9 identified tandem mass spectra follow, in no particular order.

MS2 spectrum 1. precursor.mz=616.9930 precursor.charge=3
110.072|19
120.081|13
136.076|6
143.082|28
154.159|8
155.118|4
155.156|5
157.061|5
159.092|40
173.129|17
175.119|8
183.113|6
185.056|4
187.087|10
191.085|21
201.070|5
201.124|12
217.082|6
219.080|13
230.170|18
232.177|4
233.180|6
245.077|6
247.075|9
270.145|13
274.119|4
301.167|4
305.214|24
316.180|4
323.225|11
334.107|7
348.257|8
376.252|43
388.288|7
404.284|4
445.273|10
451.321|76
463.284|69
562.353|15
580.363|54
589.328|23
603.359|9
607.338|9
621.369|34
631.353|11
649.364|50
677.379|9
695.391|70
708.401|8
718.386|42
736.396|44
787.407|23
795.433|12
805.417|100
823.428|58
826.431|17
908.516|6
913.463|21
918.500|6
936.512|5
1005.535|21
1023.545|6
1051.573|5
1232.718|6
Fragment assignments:
| m/z | ion |
|---|---|
| 451.321 | y1+ |
| 580.363 | y2+ |
| 695.391 | y3+ |
| 826.431 | y4+ |
| 913.463 | y5+ |
| 376.252 | b1+ |
| 463.284 | b2+ |
| 649.364 | b3+ |
| 736.396 | b4+ |
| 823.428 | b5+ |
| 936.512 | b6+ |
| 1023.545 | b7+ |
| 562.353 | y2-H2O+ |
| 677.379 | y3-H2O+ |
| 445.273 | b2-H2O+ |
| 631.353 | b3-H2O+ |
| 718.386 | b4-H2O+ |
| 805.417 | b5-H2O+ |
| 918.500 | b6-H2O+ |
| 1005.535 | b7-H2O+ |
| 348.257 | a1+ |
| 621.369 | a3+ |
| 708.401 | a4+ |
| 795.433 | a5+ |
| 908.516 | a6+ |
| 173.129 | internal SL-CO |
| 183.113 | internal SL-H2O |
| 191.085 | internal SM-CO |
| 201.070 | internal SM-H2O |
| 201.124 | internal SL |
| 217.082 | internal DE-CO |
| 219.080 | internal SM |
| 245.077 | internal DE |
| 247.075 | internal MD |
| 274.119 | internal SW |
| 334.107 | internal SMD |
| 159.092 | imm(W) |
| 305.214 | whole tag |
Best match: [TMTpro]-ASWSSLSMDEK[TMTpro], confident, 99%
PTMs: a TMTpro tag on the N-terminus and a TMTpro tag on K11; Error: -0.7 ppm; Bond coverage: 10 of 10; From protein: Cytochrome c oxidase subunit 4 isoform 1, mitochondrial (COX4I1, P13073); Position in protein: 68-78

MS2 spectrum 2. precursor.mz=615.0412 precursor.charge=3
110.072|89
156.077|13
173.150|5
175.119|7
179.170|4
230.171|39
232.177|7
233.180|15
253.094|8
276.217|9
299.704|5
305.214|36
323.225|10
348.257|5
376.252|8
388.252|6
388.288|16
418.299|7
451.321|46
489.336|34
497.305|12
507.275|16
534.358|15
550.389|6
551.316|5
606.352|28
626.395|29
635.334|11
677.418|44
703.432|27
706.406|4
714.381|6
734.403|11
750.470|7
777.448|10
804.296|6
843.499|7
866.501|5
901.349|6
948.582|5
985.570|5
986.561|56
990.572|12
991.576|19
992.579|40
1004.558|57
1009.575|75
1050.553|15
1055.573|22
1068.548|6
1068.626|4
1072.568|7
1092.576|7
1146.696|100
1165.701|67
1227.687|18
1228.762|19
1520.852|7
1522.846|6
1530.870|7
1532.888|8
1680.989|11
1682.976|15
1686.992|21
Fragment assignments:
| m/z | ion |
|---|---|
| 451.321 | y1+ |
| 677.418 | y3+ |
| 507.275 | b2+ |
| 635.334 | b3+ |
| 734.403 | b4+ |
| 706.406 | a4+ |
| 305.214 | whole tag |
Best match: [TMTpro]-SDQVK[TMTpro]PEK[TMTpro], probable, 90%
PTMs: a TMTpro tag on the N-terminus, a TMTpro tag on K5 and a TMTpro tag on K8; Error: -0.8 ppm; Bond coverage: 5 of 7; From protein: E3 ubiquitin-protein ligase Praja-1 (PJA1, Q8NG27); Position in protein: 330-337

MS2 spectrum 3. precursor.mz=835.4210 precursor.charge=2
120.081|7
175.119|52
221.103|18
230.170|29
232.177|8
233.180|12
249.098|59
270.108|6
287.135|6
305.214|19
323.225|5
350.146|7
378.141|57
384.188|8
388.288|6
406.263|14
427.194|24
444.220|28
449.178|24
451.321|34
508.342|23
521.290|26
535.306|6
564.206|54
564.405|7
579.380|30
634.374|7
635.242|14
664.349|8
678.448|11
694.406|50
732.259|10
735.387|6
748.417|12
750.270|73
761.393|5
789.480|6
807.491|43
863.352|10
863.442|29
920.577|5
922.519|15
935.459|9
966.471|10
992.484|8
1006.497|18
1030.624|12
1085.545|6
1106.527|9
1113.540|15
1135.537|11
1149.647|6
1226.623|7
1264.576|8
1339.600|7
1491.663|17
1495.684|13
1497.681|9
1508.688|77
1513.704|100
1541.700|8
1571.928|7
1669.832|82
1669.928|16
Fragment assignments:
| m/z | ion |
|---|---|
| 175.119 | y1+ |
| 444.220 | y4+ |
| 761.393 | y7+ |
| 935.459 | y9+ |
| 1006.497 | y10+ |
| 1135.537 | y11+ |
| 1264.576 | y12+ |
| 406.263 | b1+ |
| 535.306 | b2+ |
| 664.349 | b3+ |
| 735.387 | b4+ |
| 966.471 | b7+ |
| 1113.540 | b8+ |
| 1226.623 | b9+ |
| 427.194 | y4-NH3+ |
| 1085.545 | a8+ |
| 1669.832 | p+ |
| 120.081 | imm(F) |
| 305.214 | whole tag |
Best match: [TMTpro]-TEEASSGFLPGDR, confident, 99%
PTMs: a TMTpro tag on the N-terminus; Error: -0.3 ppm; Bond coverage: 9 of 12; From protein: LIM domain only protein 7 (LMO7, Q8WWI1); Position in protein: 1406-1418

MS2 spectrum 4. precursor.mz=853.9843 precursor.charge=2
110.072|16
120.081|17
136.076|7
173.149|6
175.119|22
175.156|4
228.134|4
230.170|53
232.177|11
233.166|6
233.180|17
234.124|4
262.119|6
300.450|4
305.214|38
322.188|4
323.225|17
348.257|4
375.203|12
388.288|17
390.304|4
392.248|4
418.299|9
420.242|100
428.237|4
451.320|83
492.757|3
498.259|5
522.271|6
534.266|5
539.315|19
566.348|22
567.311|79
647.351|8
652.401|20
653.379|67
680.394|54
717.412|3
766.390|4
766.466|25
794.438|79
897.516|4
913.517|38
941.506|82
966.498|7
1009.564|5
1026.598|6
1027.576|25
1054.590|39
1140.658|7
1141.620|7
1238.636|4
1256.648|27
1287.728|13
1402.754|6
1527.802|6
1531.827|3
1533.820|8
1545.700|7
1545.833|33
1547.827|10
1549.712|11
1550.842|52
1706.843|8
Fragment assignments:
| m/z | ion |
|---|---|
| 451.320 | y1+ |
| 566.348 | y2+ |
| 653.379 | y3+ |
| 766.466 | y4+ |
| 1027.576 | y6+ |
| 1140.658 | y7+ |
| 1287.728 | y8+ |
| 420.242 | b1+ |
| 567.311 | b2+ |
| 680.394 | b3+ |
| 794.438 | b4+ |
| 941.506 | b5+ |
| 1054.590 | b6+ |
| 1141.620 | b7+ |
| 1256.648 | b8+ |
| 1009.564 | y6-H2O+ |
| 1238.636 | b8-H2O+ |
| 392.248 | a1+ |
| 539.315 | a2+ |
| 652.401 | a3+ |
| 913.517 | a5+ |
| 1026.598 | a6+ |
| 228.134 | internal IN |
| 234.124 | internal NF-CO |
| 262.119 | internal NF |
| 375.203 | internal FIN |
| 522.271 | internal FINF |
| 120.081 | imm(F) |
| 305.214 | whole tag |
Best match: [TMTpro]-DFINFISDK[TMTpro], confident, 99%
PTMs: a TMTpro tag on the N-terminus and a TMTpro tag on K9; Error: +0.3 ppm; Bond coverage: 8 of 8; From protein: Thioredoxin-related transmembrane protein 1 (TMX1, Q9H3N1); Position in protein: 122-130

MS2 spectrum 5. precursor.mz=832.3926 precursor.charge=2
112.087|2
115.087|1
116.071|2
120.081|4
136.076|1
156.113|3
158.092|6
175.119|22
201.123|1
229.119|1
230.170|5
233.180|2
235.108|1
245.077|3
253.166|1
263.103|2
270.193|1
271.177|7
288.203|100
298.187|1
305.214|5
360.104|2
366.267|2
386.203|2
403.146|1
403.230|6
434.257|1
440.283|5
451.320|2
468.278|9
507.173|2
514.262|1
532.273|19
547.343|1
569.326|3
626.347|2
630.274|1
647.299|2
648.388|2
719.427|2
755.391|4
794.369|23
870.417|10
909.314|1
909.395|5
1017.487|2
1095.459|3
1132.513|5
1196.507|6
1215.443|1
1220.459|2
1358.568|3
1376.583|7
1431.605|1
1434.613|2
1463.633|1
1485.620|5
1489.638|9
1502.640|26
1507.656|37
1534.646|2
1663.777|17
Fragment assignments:
| m/z | ion |
|---|---|
| 175.119 | y1+ |
| 288.203 | y2+ |
| 403.230 | y3+ |
| 532.273 | y4+ |
| 647.299 | y5+ |
| 794.369 | y6+ |
| 909.395 | y7+ |
| 1095.459 | y9+ |
| 1196.507 | y10+ |
| 468.278 | b1+ |
| 569.326 | b2+ |
| 626.347 | b3+ |
| 755.391 | b4+ |
| 870.417 | b5+ |
| 1017.487 | b6+ |
| 1132.513 | b7+ |
| 1376.583 | b9+ |
| 158.092 | y1-NH3+ |
| 270.193 | y2-H2O+ |
| 271.177 | y2-NH3+ |
| 386.203 | y3-NH3+ |
| 514.262 | y4-H2O+ |
| 630.274 | y5-NH3+ |
| 1358.568 | b9-H2O+ |
| 440.283 | a1+ |
| 1663.777 | p+ |
| 201.123 | internal DL-CO |
| 229.119 | internal DL |
| 235.108 | internal DF-CO |
| 245.077 | internal ED |
| 263.103 | internal DF |
| 360.104 | internal DED |
| 403.146 | internal TGED |
| 507.173 | internal EDFD |
| 112.087 | imm(R-NH3) |
| 120.081 | imm(F) |
| 136.076 | imm(Y) |
| 305.214 | whole tag |
Best match: [TMTpro]-YTGEDFDEDLR, confident, 99%
PTMs: a TMTpro tag on the N-terminus; Error: +0.5 ppm; Bond coverage: 10 of 10; From protein: Cytoplasmic dynein 1 heavy chain 1 (DYNC1H1, Q14204); Position in protein: 2967-2977

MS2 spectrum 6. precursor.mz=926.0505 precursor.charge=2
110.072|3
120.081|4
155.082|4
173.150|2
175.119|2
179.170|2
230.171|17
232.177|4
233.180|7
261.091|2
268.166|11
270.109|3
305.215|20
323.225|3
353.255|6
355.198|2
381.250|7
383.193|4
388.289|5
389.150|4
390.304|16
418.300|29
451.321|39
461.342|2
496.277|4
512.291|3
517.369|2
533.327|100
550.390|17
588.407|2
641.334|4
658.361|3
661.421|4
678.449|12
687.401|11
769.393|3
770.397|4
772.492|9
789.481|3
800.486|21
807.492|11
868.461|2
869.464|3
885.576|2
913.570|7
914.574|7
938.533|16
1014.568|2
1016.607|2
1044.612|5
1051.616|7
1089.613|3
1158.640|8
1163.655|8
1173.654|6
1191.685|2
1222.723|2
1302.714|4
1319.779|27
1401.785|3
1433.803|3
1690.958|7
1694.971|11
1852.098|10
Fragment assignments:
| m/z | ion |
|---|---|
| 451.321 | y1+ |
| 550.390 | y2+ |
| 678.449 | y3+ |
| 807.492 | y4+ |
| 938.533 | y5+ |
| 1051.616 | y6+ |
| 1433.803 | y10+ |
| 418.300 | b1+ |
| 533.327 | b2+ |
| 687.401 | b4+ |
| 800.486 | b5+ |
| 913.570 | b6+ |
| 1044.612 | b7+ |
| 1173.654 | b8+ |
| 661.421 | y3-NH3+ |
| 789.481 | y4-H2O+ |
| 390.304 | a1+ |
| 772.492 | a5+ |
| 885.576 | a6+ |
| 155.082 | internal PG |
| 261.091 | internal ME |
| 268.166 | internal PGL |
| 270.109 | internal DPG |
| 381.250 | internal PGLI |
| 383.193 | internal DPGL |
| 389.150 | internal MEQ |
| 512.291 | internal PGLIM |
| 641.334 | internal PGLIME |
| 305.215 | whole tag |
| 914.574 | b6+ isotope |
Best match: [TMTpro]-LDPGLIMEQVK[TMTpro], confident, 99%
PTMs: a TMTpro tag on the N-terminus and a TMTpro tag on K11; Error: +1.7 ppm; Bond coverage: 9 of 10; From protein: Mitochondrial import inner membrane translocase subunit Tim13 (TIMM13, Q9Y5L4); Position in protein: 17-27

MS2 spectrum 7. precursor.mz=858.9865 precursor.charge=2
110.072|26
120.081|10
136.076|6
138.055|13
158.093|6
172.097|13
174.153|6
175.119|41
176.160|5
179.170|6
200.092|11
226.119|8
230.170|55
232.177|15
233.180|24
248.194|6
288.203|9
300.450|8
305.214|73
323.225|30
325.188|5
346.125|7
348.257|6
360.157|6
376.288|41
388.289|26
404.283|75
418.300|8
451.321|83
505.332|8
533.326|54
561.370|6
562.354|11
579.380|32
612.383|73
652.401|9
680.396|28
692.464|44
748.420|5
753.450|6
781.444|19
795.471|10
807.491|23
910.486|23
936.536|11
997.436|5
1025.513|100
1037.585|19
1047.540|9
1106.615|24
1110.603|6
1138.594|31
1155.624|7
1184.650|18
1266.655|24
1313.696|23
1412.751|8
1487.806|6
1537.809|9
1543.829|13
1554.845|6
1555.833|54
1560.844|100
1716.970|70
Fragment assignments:
| m/z | ion |
|---|---|
| 451.321 | y1+ |
| 579.380 | y2+ |
| 692.464 | y3+ |
| 807.491 | y4+ |
| 936.536 | y5+ |
| 1037.585 | y6+ |
| 1184.650 | y7+ |
| 1313.696 | y8+ |
| 404.283 | b1+ |
| 533.326 | b2+ |
| 680.396 | b3+ |
| 781.444 | b4+ |
| 910.486 | b5+ |
| 1025.513 | b6+ |
| 1138.594 | b7+ |
| 1266.655 | b8+ |
| 561.370 | y2-H2O+ |
| 562.354 | y2-NH3+ |
| 376.288 | a1+ |
| 505.332 | a2+ |
| 652.401 | a3+ |
| 753.450 | a4+ |
| 1110.603 | a7+ |
| 1716.970 | p+ |
| 346.125 | internal TED |
| 120.081 | imm(F) |
| 305.214 | whole tag |
Best match: [TMTpro]-VEFTEDLQK[TMTpro], confident, 99%
PTMs: a TMTpro tag on the N-terminus and a TMTpro tag on K9; Error: -0.4 ppm; Bond coverage: 8 of 8; From protein: Unconventional prefoldin RPB5 interactor 1 (URI1, O94763); Position in protein: 142-150

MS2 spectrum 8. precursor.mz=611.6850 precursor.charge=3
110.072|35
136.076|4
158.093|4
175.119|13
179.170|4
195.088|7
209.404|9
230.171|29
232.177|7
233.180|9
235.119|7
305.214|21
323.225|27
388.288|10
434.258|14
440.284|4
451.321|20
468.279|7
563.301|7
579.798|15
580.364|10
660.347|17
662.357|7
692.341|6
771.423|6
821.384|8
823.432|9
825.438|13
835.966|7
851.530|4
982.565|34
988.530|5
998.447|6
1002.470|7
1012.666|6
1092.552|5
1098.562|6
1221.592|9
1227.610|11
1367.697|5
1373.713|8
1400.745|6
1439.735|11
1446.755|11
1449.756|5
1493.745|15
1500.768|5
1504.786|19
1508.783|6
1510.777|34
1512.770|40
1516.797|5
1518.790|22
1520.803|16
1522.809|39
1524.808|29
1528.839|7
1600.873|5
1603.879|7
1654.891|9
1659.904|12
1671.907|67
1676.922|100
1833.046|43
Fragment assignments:
| m/z | ion |
|---|---|
| 451.321 | y1+ |
| 580.364 | y2+ |
| 1012.666 | y3+ |
| 434.258 | b1+ |
| 563.301 | b2+ |
| 692.341 | b3+ |
| 821.384 | b4+ |
| 1833.046 | p+ |
| 305.214 | whole tag |
Best match: [TMTpro]-EEEEK[TMTpro]EK[TMTpro], probable, 85%
PTMs: a TMTpro tag on the N-terminus, a TMTpro tag on K5 and a TMTpro tag on K7; Error: -0.9 ppm; Bond coverage: 6 of 6

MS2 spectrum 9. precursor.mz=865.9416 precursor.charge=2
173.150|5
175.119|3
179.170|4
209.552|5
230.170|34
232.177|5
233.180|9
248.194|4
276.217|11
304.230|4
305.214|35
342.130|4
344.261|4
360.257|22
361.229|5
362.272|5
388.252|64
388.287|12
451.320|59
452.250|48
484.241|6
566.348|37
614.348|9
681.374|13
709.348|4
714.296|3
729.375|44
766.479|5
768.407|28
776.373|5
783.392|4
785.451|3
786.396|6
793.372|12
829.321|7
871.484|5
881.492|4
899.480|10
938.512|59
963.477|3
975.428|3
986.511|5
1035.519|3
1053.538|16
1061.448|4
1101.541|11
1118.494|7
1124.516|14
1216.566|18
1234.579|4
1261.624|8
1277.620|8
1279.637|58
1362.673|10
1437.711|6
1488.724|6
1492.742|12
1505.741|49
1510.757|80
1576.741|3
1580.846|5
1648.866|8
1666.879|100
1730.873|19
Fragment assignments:
| m/z | ion |
|---|---|
| 451.320 | y1+ |
| 566.348 | y2+ |
| 681.374 | y3+ |
| 768.407 | y4+ |
| 881.492 | y5+ |
| 938.512 | y6+ |
| 1053.538 | y7+ |
| 1279.637 | y9+ |
| 452.250 | b1+ |
| 793.372 | b4+ |
| 963.477 | b6+ |
| 1035.519 | y7-H2O+ |
| 1261.624 | y9-H2O+ |
| 614.348 | b3-CH4SO+ |
| 729.375 | b4-CH4SO+ |
| 786.396 | b5-CH4SO+ |
| 899.480 | b6-CH4SO+ |
| 986.511 | b7-CH4SO+ |
| 1101.541 | b8-CH4SO+ |
| 1216.566 | b9-CH4SO+ |
| 1730.873 | p+ |
| 342.130 | internal PED |
| 305.214 | whole tag |
Best match: [TMTpro]-M[Oxidation]PEDGLSDDK[TMTpro], confident, 99%
PTMs: a TMTpro tag on the N-terminus, oxidation on M1 and a TMTpro tag on K10; Error: -0.2 ppm; Bond coverage: 8 of 9; From protein: Caldesmon (CALD1, Q05682); Position in protein: 622-631

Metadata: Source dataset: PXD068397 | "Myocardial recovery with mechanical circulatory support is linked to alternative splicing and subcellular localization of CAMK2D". This one is from Homo sapiens. Digestion was done with trypsin. The instrument was Q Exactive HF-X. Processing: isotope clusters collapsed and converted to charge 1; other peaks left as measured.